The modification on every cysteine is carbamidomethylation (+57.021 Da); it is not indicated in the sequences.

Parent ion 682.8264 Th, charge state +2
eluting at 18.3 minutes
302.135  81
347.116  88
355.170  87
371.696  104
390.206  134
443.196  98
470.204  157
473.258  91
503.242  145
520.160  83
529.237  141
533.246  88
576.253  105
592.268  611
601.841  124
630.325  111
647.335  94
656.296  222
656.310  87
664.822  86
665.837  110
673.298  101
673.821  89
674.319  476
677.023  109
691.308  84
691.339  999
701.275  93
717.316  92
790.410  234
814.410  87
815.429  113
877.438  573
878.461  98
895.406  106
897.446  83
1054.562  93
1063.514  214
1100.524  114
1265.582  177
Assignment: VSDWSVVDSGSAR
Match probability: 0.99
Also possible: none
Theoretical neutral mass: 1363.6368 Da
Error: +1.1 ppm
Intensity explained: 56%
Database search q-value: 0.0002
Marked peaks:
390.206: y4+
592.268: y6+
691.339: y7+
790.410: y8+
877.438: y9+
1063.514: y10+
1265.582: y12+
302.135: b3+
674.319: b6+
470.204: b4-H2O+
656.310: b6-H2O+
673.821: p-H2O++

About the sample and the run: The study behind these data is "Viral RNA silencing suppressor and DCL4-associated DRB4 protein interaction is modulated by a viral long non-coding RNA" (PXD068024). The biological source of the sample is Nicotiana benthamiana. Experimental condition: material: leaf; treatment: TurboID-EYFP-p14 (bait); extract: streptavidin enrichment of biotinylated proteins; dose: 200 µM biotin; time: 40 h post-infiltration plus 6 h biotin; method: timsTOF Pro 2, DDA. The digest was prepared with trypsin.